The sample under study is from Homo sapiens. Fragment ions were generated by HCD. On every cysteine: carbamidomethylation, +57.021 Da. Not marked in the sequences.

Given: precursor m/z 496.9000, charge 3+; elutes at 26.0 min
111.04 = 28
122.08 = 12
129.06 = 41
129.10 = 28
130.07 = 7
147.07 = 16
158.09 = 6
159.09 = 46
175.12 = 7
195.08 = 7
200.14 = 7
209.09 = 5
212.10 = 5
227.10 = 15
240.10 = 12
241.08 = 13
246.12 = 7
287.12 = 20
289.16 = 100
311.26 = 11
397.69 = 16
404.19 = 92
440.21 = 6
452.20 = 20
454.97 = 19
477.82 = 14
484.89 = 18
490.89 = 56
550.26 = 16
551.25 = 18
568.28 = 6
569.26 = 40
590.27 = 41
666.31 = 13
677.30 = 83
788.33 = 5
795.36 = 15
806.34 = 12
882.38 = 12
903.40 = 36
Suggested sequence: QEAKEPESWDGGR
Assignment confidence: very high
PTMs: none
Precursor error: +9.4 ppm
Explained intensity: 74%
Order not shown by the fragments: Q1-E5
Fragment ions: [(158.09, "y1-NH3"), (159.09, "W immonium"), (175.12, "y1"), (200.14, "internal AK"), (209.09, "internal EP-H2O"), (227.10, "internal EP"), (240.10, "b2-H2O"), (241.08, "b2-NH3"), (287.12, "y5-NH3²⁺"), (289.16, "y3"), (397.69, "b7-H2O²⁺"), (404.19, "y4"), (440.21, "b4-NH3"), (452.20, "y8²⁺"), (490.89, "prec-H2O³⁺"), (568.28, "b5-H2O"), (569.26, "b5-NH3"), (590.27, "y5"), (666.31, "b6-NH3"), (677.30, "y6"), (788.33, "y7-H2O"), (795.36, "b7-NH3"), (806.34, "y7"), (882.38, "b8-NH3"), (903.40, "y8")]